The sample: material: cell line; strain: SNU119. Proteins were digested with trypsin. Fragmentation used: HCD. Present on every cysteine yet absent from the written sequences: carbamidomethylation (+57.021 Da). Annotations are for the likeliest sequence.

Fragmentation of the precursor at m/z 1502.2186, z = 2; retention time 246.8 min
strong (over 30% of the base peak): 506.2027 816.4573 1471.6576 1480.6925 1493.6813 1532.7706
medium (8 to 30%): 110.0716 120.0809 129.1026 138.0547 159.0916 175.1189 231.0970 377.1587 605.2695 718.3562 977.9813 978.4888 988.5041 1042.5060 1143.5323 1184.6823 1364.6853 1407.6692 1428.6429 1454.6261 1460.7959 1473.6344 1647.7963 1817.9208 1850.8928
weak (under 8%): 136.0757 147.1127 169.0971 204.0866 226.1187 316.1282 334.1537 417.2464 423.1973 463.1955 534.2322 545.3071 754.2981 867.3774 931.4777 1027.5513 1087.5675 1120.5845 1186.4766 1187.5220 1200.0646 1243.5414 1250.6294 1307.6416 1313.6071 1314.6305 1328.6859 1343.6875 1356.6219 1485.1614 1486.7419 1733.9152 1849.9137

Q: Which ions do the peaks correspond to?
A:
- 110.0716: imm. H
- 120.0809: imm. F
- 136.0757: imm. Y
- 159.0916: imm. W
- 169.0971: int. PA
- 175.1189: y1+
- 226.1187: int. PAG
- 316.1282: int. WE
- 377.1587: b2+
- 417.2464: y3+
- 423.1973: int. HGID
- 506.2027: b3+
- 545.3071: y4+
- 605.2695: b4+
- 718.3562: b5+
- 816.4573: y7+
- 931.4777: y8+
- 977.9813: y19++
- 978.4888: y19++ 13C
- 988.5041: y9+
- 1042.5060: y20++
- 1087.5675: y10+
- 1143.5323: y22++
- 1200.0646: y23++
- 1243.5414: b10+
- 1250.6294: y11+
- 1307.6416: y12+
- 1356.6219: b11+
- 1364.6853: y13+
- 1471.6576: b12+
- 1493.6813: parent-NH3++
- 1532.7706: y15+
- 1647.7963: y16+
- 1817.9208: y18+

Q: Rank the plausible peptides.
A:
1. (+43.01)-FWEVISDEHGIDPAGGYVGDSALQLER | 99%

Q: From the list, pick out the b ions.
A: b2, b3, b4, b5, b10, b11 and b12.

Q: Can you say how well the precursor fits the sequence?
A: The mass error is +6.0 ppm, as the calculated m/z is 1502.2096.